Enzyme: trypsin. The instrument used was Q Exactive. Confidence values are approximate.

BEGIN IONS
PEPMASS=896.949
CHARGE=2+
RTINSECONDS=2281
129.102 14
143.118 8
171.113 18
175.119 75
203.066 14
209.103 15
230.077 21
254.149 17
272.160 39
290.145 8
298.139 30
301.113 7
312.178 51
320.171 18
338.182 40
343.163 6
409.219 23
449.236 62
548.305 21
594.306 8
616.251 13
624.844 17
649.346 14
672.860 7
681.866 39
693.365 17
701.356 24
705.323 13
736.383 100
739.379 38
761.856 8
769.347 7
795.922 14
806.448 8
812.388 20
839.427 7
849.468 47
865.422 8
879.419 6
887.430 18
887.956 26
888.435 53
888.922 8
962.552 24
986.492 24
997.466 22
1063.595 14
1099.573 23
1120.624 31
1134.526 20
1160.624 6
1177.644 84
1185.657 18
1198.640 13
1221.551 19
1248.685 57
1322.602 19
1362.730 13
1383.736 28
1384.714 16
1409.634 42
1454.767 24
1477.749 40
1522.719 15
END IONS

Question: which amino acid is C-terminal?
Arginine (R).

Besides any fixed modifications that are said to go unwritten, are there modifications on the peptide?
Nope.

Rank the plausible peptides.
#1 DSIDNAGGTLISTVHHR - 99%

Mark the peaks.
m/z 175.119: y1
m/z 312.178: y2
m/z 449.236: y3
m/z 548.305: y4
m/z 649.346: y5
m/z 736.383: y6
m/z 849.468: y7
m/z 962.552: y8
m/z 1063.595: y9
m/z 1120.624: y10
m/z 1177.644: y11
m/z 1248.685: y12
m/z 624.844: y12++
m/z 1362.730: y13
m/z 681.866: y13++
m/z 1477.749: y14
m/z 739.379: y14++
m/z 795.922: y15++
m/z 203.066: b2
m/z 616.251: b6
m/z 1160.624: y11-NH3
m/z 672.860: y13-H2O++
m/z 298.139: b3-H2O
m/z 888.435: p-NH3++
m/z 230.077: internal DN
m/z 254.149: internal GTL-H2O
m/z 272.160: internal GTL
m/z 301.113: internal DNA
m/z 320.171: internal TVH-H2O
m/z 338.182: internal TVH
m/z 343.163: internal IDN

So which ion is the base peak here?
m/z 736.383: y6, the last 6 residues (STVHHR), charge 1+.